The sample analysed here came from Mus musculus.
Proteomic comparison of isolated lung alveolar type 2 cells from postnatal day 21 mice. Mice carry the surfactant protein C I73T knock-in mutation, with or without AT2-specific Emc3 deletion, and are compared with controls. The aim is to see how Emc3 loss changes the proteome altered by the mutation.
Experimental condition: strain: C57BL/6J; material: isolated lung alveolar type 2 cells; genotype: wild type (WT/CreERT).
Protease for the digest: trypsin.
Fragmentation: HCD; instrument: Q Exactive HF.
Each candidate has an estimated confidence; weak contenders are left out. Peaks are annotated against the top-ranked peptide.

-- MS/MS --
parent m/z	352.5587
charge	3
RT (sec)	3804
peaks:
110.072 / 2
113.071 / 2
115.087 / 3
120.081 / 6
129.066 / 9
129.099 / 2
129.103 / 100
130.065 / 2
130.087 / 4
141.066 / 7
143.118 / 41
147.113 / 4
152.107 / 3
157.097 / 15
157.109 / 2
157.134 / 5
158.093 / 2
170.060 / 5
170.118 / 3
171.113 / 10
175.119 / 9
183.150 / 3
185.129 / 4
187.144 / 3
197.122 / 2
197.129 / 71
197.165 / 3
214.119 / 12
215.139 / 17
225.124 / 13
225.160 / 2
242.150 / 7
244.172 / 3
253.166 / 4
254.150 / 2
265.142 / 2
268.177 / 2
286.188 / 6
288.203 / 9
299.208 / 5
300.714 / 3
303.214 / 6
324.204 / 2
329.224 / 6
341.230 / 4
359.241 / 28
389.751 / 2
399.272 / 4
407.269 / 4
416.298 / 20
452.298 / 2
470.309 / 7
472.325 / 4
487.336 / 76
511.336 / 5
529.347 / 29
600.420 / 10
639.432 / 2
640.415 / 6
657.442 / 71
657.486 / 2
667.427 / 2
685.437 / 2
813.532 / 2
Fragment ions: y1-H2O = 129.10 | y4 = 487.34 | y6 = 657.44 | y3 = 416.30 | a2 = 215.14 | b2-H2O = 225.12 | internal GVG = 214.12 | y5 = 600.42 | internal GLA = 242.15 | y4-NH3 = 470.31 | y2-NH3 = 286.19 | y6-NH3 = 640.42 | y2 = 303.21 | y6++ = 329.22 | internal ALR = 341.23 | y1-NH3 = 130.09 | y1 = 147.11 | y8++ = 407.27 | y3-NH3 = 399.27 | y4++ = 244.17 | y5++ = 300.71 | y8 = 813.53
Top candidate: ELGVGLALRK
Assignment confidence: firm
Also possible: n/a
Modifications: none
Calculated mass: 1054.6499 Da
Precursor mass error: +4.2 ppm
Intensity explained: 54%
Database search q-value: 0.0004
Protein: Fatty acid-binding protein 5 (Fabp5, Q05816)
Residues: 25-34
Observed mass: 1054.654 Da
Order taken from the database: E1-L2, G3-V4